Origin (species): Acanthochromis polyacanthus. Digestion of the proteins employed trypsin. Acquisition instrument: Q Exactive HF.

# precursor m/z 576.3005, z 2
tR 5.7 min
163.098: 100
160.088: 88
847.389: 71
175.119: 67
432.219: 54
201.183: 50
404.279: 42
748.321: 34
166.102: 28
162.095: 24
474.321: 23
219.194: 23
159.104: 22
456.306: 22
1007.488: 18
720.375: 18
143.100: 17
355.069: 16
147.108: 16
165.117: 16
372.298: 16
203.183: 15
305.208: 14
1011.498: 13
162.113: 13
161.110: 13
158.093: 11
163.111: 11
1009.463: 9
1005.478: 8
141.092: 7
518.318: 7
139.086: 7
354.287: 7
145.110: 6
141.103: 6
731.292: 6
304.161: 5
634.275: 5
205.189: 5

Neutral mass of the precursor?
1150.586 Da, the result of (m/z minus 1.00728) times 2.

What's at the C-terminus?
Arginine [R].

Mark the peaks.
- y1 +R, 175.12
- y2 +E, 304.16
- y3 +Q, 432.22
- y5 +SD, 634.28
- y6 +N, 748.32
- b1 +[+304.2054]-V, 404.28
- b2 +N, 518.32
- b4 +SD, 720.38
- y1-NH3, 158.09
- y6-NH3, 731.29

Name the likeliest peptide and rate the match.
[+304.2054]-VNSDQER - confident